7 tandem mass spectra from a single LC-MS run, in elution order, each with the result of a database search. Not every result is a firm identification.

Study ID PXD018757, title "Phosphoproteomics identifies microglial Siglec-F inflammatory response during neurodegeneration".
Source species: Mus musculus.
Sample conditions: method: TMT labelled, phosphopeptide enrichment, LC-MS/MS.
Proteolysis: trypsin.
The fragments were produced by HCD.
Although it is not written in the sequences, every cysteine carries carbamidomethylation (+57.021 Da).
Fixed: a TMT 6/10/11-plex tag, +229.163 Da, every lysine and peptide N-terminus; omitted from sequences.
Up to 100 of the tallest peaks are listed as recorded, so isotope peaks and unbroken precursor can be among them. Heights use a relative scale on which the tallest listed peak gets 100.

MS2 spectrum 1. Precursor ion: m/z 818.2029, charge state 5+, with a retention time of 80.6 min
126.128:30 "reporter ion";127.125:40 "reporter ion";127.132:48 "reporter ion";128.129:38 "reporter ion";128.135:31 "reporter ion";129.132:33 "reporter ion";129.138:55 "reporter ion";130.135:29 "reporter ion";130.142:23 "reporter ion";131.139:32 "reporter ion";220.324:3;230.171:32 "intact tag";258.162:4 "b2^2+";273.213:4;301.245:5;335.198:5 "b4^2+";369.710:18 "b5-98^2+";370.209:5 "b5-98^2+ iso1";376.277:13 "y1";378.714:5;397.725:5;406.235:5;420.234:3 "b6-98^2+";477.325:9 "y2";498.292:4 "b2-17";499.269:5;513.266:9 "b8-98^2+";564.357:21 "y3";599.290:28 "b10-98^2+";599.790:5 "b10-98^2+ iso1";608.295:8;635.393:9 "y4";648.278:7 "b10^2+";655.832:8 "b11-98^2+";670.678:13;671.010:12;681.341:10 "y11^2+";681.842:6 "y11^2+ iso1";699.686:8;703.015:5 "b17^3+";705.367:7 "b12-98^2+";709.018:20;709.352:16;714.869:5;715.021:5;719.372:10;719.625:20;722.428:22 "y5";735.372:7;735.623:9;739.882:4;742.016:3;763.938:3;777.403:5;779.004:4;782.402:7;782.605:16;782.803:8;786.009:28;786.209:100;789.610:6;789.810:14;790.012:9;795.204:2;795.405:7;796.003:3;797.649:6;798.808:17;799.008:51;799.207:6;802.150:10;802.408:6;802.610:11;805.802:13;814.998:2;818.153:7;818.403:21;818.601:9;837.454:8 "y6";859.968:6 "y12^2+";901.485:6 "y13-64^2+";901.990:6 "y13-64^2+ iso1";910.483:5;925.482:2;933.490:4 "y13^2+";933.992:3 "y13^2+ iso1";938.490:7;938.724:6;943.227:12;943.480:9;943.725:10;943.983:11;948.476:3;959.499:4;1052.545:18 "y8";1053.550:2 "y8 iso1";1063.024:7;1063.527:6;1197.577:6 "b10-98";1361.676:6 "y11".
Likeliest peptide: ERPGS[Phospho]TGEGDLVSLRENDM[Oxidation]KPPDNTDSASTK [0.60]; ERPGST[Phospho]GEGDLVSLRENDM[Oxidation]KPPDNTDSASTK [0.35]
The fragments leave the site open.
Protein match: G protein-regulated inducer of neurite outgrowth 1 (Gprin1, Q3UNH4)
Neutral mass: 4085.978 Da

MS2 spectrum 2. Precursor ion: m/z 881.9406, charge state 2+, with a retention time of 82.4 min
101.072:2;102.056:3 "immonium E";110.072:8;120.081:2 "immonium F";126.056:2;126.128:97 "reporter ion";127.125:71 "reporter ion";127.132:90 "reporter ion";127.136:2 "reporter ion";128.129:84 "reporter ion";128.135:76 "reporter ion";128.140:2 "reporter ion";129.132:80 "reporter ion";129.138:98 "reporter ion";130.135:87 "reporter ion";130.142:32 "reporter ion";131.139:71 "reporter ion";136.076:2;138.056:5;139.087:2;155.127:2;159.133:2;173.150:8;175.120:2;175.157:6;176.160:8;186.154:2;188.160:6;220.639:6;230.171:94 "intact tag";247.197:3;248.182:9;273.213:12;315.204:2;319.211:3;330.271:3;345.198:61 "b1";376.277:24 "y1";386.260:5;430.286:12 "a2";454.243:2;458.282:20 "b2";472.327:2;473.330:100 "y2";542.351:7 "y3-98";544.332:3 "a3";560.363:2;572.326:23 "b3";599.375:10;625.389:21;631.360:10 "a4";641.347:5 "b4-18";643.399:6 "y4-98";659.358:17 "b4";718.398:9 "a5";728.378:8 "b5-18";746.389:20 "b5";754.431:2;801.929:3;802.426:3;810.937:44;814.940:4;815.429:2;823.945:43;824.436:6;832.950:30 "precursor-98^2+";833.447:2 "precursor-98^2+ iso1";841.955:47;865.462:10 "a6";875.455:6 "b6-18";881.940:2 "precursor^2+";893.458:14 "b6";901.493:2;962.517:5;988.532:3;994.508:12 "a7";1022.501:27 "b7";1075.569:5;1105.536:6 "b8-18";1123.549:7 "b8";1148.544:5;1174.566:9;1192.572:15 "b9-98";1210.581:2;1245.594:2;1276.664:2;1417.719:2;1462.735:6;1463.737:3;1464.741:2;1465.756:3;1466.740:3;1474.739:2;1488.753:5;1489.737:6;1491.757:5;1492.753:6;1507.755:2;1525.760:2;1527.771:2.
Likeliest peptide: DLNSSFETS[Phospho]PK [0.90]; DLNSSFET[Phospho]SPK [0.05]
The fragments leave the site open.
Calculated mass: 1761.8592 Da
Bond coverage: 10 of 10
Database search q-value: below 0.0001
Protein match: Serine/threonine-protein kinase VRK3 (Vrk3, Q8K3G5)
Neutral mass: 1761.867 Da

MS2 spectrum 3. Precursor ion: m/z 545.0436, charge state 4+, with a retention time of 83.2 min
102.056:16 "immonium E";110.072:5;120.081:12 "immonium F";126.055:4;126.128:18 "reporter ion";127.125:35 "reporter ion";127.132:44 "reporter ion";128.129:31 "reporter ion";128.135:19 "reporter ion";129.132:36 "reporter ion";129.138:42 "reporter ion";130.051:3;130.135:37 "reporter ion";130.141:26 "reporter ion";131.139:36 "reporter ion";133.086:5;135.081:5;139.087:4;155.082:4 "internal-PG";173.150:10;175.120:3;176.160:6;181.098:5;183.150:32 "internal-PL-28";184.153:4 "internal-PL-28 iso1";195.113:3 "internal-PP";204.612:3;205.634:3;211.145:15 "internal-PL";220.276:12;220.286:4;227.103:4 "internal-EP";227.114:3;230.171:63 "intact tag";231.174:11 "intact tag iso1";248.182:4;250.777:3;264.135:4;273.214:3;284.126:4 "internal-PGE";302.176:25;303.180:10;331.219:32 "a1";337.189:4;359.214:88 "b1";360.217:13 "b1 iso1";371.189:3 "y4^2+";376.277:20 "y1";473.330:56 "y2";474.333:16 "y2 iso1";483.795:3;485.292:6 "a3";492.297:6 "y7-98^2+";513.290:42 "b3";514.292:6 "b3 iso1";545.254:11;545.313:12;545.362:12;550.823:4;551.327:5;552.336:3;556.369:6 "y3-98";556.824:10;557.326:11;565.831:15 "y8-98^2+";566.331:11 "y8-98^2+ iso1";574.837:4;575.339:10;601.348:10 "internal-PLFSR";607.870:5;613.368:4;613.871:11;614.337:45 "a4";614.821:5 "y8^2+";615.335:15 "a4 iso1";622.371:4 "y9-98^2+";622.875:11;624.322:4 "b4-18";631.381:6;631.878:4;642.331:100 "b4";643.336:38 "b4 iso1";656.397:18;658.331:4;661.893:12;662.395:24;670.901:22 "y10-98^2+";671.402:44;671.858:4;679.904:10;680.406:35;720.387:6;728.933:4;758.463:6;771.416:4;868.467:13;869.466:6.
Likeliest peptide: EPGEPPLFSRPST[Phospho]PK [0.55]; EPGEPPLFS[Phospho]RPSTPK [0.40]
The fragments leave the site open.
Protein match: Striated muscle-specific serine/threonine-protein kinase (Speg, Q62407)
Neutral mass: 2176.145 Da

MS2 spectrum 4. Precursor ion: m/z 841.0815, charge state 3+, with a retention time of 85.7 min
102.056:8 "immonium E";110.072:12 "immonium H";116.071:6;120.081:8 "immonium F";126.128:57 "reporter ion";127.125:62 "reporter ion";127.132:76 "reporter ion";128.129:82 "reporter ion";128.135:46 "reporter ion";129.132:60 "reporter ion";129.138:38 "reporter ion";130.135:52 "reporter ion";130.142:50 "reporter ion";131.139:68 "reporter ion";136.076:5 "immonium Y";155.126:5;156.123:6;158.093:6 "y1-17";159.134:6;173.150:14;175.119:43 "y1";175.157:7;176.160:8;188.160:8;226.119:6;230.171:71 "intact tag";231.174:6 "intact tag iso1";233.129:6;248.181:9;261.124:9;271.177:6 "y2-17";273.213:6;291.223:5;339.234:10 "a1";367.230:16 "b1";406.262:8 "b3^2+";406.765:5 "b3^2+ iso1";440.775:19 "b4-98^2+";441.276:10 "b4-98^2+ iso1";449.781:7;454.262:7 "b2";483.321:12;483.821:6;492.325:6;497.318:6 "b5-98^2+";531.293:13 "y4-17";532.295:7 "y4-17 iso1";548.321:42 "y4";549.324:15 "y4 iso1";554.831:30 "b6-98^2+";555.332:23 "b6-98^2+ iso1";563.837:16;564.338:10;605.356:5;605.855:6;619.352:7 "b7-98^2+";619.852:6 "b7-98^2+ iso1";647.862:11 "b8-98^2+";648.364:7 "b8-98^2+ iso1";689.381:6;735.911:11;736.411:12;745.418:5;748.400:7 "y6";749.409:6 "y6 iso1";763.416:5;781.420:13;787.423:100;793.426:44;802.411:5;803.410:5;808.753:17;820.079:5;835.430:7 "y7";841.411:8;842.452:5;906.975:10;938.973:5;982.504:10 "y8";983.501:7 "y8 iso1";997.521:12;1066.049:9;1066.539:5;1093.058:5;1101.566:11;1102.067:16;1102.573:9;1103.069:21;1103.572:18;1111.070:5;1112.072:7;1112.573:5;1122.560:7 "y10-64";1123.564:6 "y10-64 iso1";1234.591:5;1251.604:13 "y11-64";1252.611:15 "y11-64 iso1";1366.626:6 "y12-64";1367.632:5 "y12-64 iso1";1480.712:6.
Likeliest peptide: HSKS[Phospho]IDEGM[Oxidation]FSAEPYLR [0.98]
Calculated mass: 2520.2126 Da
Bond coverage: 8 of 16
Protein match: SH3 and multiple ankyrin repeat domains protein 1 (Shank1, D3YZU1)
Neutral mass: 2520.223 Da

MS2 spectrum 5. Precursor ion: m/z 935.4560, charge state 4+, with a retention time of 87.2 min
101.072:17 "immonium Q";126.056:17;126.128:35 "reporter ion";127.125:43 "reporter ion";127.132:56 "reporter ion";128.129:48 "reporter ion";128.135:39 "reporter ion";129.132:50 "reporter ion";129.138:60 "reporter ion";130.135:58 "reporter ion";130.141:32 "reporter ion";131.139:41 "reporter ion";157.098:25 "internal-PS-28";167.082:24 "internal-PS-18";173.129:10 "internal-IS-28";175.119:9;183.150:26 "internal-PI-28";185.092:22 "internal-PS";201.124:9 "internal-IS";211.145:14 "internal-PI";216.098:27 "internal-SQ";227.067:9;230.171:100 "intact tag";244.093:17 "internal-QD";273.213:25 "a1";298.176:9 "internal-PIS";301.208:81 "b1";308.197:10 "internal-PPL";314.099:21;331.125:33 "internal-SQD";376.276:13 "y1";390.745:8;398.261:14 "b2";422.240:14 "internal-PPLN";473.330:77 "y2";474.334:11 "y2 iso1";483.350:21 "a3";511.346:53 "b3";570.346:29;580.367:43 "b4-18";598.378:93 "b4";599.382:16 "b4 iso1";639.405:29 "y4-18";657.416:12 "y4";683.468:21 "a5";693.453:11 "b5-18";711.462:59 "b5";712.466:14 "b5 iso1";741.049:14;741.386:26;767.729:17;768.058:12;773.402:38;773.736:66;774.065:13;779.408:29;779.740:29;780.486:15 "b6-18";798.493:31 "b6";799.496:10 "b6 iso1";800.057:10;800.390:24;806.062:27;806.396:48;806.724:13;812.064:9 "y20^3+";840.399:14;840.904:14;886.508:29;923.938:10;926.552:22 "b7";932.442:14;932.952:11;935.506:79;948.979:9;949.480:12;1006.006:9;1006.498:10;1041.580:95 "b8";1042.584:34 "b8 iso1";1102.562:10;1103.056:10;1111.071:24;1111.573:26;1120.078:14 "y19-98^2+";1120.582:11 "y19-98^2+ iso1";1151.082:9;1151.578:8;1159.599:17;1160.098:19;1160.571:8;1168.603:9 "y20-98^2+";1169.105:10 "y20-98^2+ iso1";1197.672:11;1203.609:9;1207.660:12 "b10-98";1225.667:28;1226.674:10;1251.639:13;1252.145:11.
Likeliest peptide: APISLSQDPS[Phospho]PPLNGSTTSCGPDRRT[Phospho]PSPK [0.45]; APISLSQDPS[Phospho]PPLNGSTTSCGPDRRTPS[Phospho]PK [0.35]
The fragments leave the site open.
Neutral mass: 3737.795 Da

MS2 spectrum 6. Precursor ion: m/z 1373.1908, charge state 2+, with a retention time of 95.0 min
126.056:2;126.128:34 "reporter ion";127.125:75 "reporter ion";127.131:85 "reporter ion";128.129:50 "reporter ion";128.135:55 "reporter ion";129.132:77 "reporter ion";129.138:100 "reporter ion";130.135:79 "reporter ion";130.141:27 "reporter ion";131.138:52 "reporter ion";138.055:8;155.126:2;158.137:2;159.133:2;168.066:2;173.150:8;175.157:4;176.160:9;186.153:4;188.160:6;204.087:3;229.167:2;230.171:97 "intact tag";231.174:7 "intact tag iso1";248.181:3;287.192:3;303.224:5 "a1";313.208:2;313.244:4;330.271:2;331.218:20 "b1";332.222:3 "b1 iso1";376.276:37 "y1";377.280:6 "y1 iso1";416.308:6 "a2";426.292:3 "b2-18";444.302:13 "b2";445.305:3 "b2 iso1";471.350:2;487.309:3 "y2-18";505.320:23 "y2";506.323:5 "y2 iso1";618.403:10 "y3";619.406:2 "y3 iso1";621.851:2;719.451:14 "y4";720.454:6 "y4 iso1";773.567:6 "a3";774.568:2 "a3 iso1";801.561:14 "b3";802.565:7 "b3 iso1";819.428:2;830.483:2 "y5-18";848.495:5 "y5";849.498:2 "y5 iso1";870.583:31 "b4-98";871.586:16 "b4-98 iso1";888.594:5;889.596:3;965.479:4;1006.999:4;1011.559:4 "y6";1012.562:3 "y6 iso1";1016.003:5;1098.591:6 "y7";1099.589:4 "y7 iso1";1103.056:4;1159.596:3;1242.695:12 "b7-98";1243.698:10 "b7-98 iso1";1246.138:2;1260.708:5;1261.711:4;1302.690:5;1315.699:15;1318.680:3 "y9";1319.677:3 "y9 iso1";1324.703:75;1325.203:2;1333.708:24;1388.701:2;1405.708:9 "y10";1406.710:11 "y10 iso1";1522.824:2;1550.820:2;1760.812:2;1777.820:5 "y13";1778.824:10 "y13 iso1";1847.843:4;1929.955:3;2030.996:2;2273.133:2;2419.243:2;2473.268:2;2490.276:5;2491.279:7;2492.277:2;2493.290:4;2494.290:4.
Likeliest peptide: TIKS[Phospho]PCDSGYSYETIEK [0.99]
Calculated mass: 2744.3589 Da
Bond coverage: 13 of 16
Protein match: Microtubule-associated protein 1B (Map1b, P14873)
Neutral mass: 2744.367 Da

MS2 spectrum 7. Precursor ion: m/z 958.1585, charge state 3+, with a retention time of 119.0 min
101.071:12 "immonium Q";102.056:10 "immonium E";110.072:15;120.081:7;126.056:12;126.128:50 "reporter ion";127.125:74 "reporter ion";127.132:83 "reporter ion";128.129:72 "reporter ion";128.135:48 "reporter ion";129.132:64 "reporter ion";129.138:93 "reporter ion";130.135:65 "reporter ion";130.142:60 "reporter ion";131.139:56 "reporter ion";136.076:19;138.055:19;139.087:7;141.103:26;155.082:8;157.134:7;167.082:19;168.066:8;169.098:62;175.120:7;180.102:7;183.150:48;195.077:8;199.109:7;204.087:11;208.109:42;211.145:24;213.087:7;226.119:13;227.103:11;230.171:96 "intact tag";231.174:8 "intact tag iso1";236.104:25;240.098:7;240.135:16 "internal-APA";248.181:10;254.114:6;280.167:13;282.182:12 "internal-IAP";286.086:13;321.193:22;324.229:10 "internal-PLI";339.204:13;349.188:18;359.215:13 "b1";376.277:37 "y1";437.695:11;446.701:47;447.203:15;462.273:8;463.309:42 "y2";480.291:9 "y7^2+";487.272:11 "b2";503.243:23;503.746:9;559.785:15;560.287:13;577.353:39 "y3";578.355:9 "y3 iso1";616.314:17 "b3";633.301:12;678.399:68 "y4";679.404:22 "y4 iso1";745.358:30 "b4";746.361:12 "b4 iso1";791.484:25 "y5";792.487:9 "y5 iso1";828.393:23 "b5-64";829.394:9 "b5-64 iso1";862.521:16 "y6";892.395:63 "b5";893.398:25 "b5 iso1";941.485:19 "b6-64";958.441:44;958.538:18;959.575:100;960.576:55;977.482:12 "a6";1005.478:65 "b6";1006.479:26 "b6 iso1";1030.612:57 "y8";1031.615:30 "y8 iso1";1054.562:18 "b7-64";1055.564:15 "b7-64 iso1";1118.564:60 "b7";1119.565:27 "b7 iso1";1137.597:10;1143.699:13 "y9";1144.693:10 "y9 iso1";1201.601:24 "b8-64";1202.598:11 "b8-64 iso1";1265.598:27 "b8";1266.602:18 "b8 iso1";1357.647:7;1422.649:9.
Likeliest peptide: EQEEM[Oxidation]LLM[Oxidation]SS[Phospho]PLIAPAITNSK [0.85]; EQEEM[Oxidation]LLM[Oxidation]S[Phospho]SPLIAPAITNSK [0.15]
The fragments leave the site open.
Calculated mass: 2871.4416 Da
Bond coverage: 17 of 20
Protein match: G protein-activated inward rectifier potassium channel 1 (Kcnj3, P63250)
Neutral mass: 2871.454 Da